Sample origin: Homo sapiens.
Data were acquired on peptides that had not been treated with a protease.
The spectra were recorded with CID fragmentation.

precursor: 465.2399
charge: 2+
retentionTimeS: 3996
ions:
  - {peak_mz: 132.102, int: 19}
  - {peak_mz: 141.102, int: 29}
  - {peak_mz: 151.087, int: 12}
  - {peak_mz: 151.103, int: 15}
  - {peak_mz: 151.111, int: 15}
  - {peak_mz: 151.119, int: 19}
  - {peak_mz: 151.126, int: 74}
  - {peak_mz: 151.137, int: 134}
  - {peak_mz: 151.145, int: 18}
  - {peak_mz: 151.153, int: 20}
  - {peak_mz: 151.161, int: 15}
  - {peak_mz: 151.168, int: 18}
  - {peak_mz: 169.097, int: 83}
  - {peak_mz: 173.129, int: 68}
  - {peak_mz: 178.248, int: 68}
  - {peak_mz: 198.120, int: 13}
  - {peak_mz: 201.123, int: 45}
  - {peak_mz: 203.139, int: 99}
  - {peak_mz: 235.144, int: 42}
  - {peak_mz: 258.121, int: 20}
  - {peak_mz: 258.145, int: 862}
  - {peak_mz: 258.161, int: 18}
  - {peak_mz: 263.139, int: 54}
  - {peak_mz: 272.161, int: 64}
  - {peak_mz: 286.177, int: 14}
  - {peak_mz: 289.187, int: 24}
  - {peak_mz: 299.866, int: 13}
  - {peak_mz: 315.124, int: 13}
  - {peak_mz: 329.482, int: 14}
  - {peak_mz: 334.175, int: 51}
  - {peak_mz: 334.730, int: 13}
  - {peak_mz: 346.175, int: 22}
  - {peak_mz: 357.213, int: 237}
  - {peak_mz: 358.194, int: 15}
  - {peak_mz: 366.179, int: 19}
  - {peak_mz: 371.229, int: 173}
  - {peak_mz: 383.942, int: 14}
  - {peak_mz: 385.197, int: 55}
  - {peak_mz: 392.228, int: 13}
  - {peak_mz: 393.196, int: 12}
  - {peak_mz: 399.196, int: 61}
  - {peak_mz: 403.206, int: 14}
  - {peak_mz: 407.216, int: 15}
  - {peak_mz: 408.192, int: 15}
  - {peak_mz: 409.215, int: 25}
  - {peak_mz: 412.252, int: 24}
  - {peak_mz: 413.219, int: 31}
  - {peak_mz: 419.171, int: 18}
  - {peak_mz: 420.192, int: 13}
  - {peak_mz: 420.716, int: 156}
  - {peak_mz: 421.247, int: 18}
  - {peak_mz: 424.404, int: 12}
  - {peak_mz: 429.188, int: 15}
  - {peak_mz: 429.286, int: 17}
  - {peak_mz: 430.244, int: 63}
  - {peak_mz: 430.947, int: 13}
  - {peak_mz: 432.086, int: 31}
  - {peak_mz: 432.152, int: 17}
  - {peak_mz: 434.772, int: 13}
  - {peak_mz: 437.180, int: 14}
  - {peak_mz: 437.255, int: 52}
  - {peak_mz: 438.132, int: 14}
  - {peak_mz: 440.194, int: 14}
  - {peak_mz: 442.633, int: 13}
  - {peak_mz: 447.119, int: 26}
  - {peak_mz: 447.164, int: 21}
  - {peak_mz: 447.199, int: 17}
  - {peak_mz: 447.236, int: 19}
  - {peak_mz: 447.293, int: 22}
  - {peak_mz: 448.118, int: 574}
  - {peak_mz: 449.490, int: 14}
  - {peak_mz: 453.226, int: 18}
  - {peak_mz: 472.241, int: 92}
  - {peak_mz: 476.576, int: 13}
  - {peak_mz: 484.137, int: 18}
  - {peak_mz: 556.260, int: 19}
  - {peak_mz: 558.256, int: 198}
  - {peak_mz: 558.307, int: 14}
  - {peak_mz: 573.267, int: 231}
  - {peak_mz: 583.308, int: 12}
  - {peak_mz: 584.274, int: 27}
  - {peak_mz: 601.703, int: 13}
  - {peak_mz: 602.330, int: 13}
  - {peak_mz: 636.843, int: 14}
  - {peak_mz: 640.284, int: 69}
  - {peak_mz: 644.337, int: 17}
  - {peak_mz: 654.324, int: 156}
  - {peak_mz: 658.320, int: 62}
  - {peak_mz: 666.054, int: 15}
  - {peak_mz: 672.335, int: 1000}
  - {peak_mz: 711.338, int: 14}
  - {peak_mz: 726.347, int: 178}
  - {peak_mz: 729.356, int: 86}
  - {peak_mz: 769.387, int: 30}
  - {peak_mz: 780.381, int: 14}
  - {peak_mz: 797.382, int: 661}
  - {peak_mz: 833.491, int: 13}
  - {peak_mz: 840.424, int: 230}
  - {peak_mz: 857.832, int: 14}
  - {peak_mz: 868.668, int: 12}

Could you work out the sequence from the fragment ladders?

For precursor m/z 465.2399 and charge 2+: neutral mass 928.465 Da.

The y series is read from the C-terminus and starts from water plus a proton (19.018):
y ion 258.145: +239.127 = residues not identified by this step
y ion 357.213: +99.068 = V
y ion 472.241: +115.028 = D
y ion 658.320: +186.079 = W
y ion 729.356: +71.036 = A
MH+ exceeds the last y ion by 200.12, corresponding to a mass that would fit L/I + S, or T + V

b series | from N-terminus | start H+ (1.007):
b2 201.123: +200.116 = a mass that would fit L/I + S, or T + V
b3 272.161: +71.038 = A
b5 573.267: +301.106 = a mass that would fit D + W
b6 672.335: +99.068 = V
b7 769.387: +97.052 = P
b8 840.424: +71.037 = A
Gap from the last b ion to MH+ - H2O: 71.04 = A

That gives {200.116}AWDVPAA; these steps do not settle the rest.

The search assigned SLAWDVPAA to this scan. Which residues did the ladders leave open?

The gap of 200.116 is SL, calculated 200.116.
Peptide mass: 928.465 Da (calculated).

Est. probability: 0.99
Peaks accounted for: {"y3": 258.15, "y4": 357.21, "y5": 472.24, "y6": 658.32, "y7": 729.36, "b2": 201.12, "b3": 272.16, "b5": 573.27, "b6": 672.34, "b7": 769.39, "b8": 840.42, "b6-H2O": 654.32, "a2": 173.13, "a6": 644.34, "internal-PA-CO": 141.10, "internal-PA": 169.10, "internal-AW": 258.12}